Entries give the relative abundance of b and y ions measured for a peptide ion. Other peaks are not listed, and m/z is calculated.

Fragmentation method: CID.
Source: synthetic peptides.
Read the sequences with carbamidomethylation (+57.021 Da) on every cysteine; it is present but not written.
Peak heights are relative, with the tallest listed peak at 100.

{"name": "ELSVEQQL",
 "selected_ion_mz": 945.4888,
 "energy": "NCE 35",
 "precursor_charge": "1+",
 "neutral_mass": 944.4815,
 "peaks": [[388.219, 23, "y3"], [429.234, 4, "b4"], [517.262, 20, "y4"], [558.277, 12, "b5"], [616.330, 16, "y5"], [686.336, 56, "b6"], [703.362, 43, "y6"], [814.394, 100, "b7"], [816.446, 2, "y7"]]}

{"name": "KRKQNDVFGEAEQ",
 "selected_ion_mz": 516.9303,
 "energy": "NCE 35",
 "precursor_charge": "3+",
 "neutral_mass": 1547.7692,
 "peaks": [[147.076, 2, "y1"], [276.119, 2, "y2"], [347.156, 1, "y3"], [385.717, 2, "b6++"], [435.251, 2, "b7++"], [476.199, 2, "y4"], [508.785, 8, "b8++"], [537.296, 1, "b9++"], [601.817, 11, "b10++"], [637.336, 26, "b11++"], [701.857, 100, "b12++"], [710.844, 5, "y12++"]]}

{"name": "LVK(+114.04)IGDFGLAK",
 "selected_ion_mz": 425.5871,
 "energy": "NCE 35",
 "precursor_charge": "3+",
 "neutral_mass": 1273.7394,
 "peaks": [[213.160, 13, "b2"], [218.150, 2, "y2"], [228.152, 2, "b3++"], [268.166, 7, "y5++"], [284.694, 5, "b4++"], [313.205, 2, "b5++"], [325.679, 3, "y6++"], [331.234, 3, "y3"], [354.190, 4, "y7++"], [370.719, 6, "b6++"], [388.255, 28, "y4"], [410.732, 5, "y8++"], [444.253, 7, "b7++"], [455.298, 6, "b3"], [472.764, 1, "b8++"], [529.306, 2, "b9++"], [531.801, 100, "y9++"], [535.324, 12, "y5"], [568.382, 5, "b4"], [581.335, 19, "y10++"], [625.403, 2, "b5"], [650.351, 6, "y6"], [707.372, 17, "y7"], [740.430, 3, "b6"], [820.456, 1, "y8"]]}

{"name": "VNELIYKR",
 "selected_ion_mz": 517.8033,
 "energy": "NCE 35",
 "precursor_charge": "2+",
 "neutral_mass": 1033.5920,
 "peaks": [[175.119, 15, "y1"], [214.119, 25, "b2"], [290.184, 2, "y4++"], [303.214, 11, "y2"], [343.161, 33, "b3"], [346.726, 6, "y5++"], [411.248, 28, "y6++"], [430.747, 1, "b7++"], [456.245, 20, "b4"], [466.277, 77, "y3"], [468.269, 100, "y7++"], [569.329, 7, "b5"], [579.361, 84, "y4"], [692.445, 69, "y5"], [732.393, 3, "b6"], [821.488, 51, "y6"], [860.488, 2, "b7"], [935.531, 8, "y7"]]}

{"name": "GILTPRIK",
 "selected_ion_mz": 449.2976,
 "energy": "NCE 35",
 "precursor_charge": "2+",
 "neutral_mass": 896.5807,
 "peaks": [[147.113, 6, "y1"], [171.113, 20, "b2"], [257.179, 5, "y4++"], [260.197, 1, "y2"], [284.197, 20, "b3"], [307.703, 7, "y5++"], [364.245, 88, "y6++"], [376.245, 1, "b7++"], [385.245, 32, "b4"], [416.298, 4, "y3"], [420.787, 52, "y7++"], [482.297, 1, "b5"], [513.351, 100, "y4"], [614.398, 79, "y5"], [638.398, 2, "b6"], [727.482, 59, "y6"], [751.482, 24, "b7"]]}